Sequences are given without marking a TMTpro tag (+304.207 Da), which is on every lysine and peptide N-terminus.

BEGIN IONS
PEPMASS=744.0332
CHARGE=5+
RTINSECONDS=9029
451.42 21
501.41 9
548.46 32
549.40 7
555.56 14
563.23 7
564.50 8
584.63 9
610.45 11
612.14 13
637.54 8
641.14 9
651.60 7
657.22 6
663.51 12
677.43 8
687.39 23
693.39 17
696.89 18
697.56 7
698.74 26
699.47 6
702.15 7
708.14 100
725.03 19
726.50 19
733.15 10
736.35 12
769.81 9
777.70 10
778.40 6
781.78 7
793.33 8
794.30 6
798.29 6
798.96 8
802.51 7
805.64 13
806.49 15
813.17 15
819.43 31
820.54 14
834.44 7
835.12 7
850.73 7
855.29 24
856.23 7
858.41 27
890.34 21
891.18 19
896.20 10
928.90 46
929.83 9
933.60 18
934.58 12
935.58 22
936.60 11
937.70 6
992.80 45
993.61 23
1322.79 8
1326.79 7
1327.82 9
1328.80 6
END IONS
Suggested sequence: SFAPILPHLAEEVFQHIPYIKEPK (confident)
Modified residues: only the fixed ones; Elemental formula: C159[13C]21H278N34[15N]6O43; Calculated monoisotopic mass: 3715.1323 Da; Bond coverage: 13 of 23; Protein: Isoleucine--tRNA ligase, mitochondrial (IARS2, Q9NSE4); Protein positions: 833-856; Precursor neutral mass: 3715.130 Da; Order not fixed by the main ion series: S1-A3, P4-L6, P7-H8, A10-E12, F14-Q15, I17-Y19
Annotation: 708.14 [b16³⁺] | 928.90 [b14²⁺ or y18³⁺] | 992.80 [b15²⁺] | 548.46 [y2] | 855.29 [b13²⁺] | 451.42 [y1] | 933.60 [b6] | 813.17 [y15³⁺] | 555.56 [y4²⁺] | 612.14 [y5²⁺] | 805.64 [b12²⁺] | 934.58 [b6 13C] | 610.45 [b3] | 641.14 [b9²⁺] | 584.63 [b8²⁺] | 677.43 [y3] | 850.73 [y16³⁺] | 802.51 [b5-H2O] | 549.40 [y2 13C]

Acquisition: Sample from Homo sapiens. Conditions of this sample: strain: HEK293T; material: cultured cells; extract: AHA-labelled newly synthesized proteins, streptavidin enrichment. Cleaved with trypsin. Which instrument and fragmentation? Orbitrap Fusion Lumos and CID. Low-resolution MS/MS; allow 0.5 m/z on fragment masses.